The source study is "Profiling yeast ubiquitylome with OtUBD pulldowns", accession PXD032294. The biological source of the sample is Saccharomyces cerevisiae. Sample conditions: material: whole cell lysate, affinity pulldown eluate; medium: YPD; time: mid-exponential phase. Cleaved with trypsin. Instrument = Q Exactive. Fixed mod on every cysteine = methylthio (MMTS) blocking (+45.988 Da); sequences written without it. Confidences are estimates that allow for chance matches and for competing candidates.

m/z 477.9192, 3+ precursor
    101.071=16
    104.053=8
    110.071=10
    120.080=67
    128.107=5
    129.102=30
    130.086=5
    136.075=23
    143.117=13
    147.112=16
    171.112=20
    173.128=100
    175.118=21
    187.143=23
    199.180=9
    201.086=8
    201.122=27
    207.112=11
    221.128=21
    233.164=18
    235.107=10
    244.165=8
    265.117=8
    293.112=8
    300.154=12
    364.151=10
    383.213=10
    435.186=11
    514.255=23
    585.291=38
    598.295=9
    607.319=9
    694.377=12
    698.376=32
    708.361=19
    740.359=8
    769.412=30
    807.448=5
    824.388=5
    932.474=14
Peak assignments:
- y1, 175.118
- y3, 383.213
- y4, 514.255
- y5, 585.291
- y6, 698.376
- y7, 769.412
- y8, 932.474
- b2, 201.122
- a2, 173.128
- internal VA-28, 143.117
- internal VA, 171.112
- internal AE, 201.086
- internal YA-28, 207.112
- internal YA, 235.107
- internal EY-28, 265.117
- internal EY, 293.112
- internal VAE, 300.154
- internal AEY, 364.151
- internal AEYA, 435.186
- imm(M), 104.053
- imm(H), 110.071
- imm(Y), 136.075
Possible peptides:
#1 TVVAEYAIAMAHR (prob. 99%)
Precursor mass error: +1.2 ppm
Explained intensity: 61%
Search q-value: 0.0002
From protein: Antiviral helicase SKI2 (SKI2, P35207)
Residues: 358-370
Species: Saccharomyces cerevisiae
Observed mass: 1430.736 Da
Order not shown by the fragments: T1-V2, V3-E5, A11-H12